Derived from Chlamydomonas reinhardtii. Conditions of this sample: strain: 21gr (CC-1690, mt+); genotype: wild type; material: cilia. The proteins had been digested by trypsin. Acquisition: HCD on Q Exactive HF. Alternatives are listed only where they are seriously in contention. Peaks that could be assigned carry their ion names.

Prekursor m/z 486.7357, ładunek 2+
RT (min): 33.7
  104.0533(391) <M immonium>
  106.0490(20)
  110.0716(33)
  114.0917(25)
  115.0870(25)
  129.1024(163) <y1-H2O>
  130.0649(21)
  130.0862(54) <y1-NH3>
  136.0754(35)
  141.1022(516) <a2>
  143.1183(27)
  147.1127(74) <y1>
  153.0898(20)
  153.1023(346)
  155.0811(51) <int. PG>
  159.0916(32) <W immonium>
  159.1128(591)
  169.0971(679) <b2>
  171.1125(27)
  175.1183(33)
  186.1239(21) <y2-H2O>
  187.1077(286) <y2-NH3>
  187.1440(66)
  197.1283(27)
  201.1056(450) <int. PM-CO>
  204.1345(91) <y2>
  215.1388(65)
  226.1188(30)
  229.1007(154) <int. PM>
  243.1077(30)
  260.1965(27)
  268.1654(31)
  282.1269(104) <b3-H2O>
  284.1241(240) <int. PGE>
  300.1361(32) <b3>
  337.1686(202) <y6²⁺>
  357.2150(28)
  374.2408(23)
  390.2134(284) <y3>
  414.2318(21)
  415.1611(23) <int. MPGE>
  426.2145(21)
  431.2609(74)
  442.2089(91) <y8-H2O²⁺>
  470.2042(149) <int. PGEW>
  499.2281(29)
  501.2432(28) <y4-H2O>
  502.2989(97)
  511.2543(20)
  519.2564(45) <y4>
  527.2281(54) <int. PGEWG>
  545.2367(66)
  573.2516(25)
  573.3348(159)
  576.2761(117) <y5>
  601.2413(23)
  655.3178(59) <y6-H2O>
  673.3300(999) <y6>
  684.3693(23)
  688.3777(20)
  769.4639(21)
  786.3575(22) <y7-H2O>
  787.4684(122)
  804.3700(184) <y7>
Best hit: APMPGEWGK (99%)
Modified residues: none; Chemical formula: C44H65N11O12S; Calculated mass: 971.4535 Da; Bonds covered: 7 of 8; Neutral mass: 971.457 Da; Residues whose order the peaks leave open: A1-P2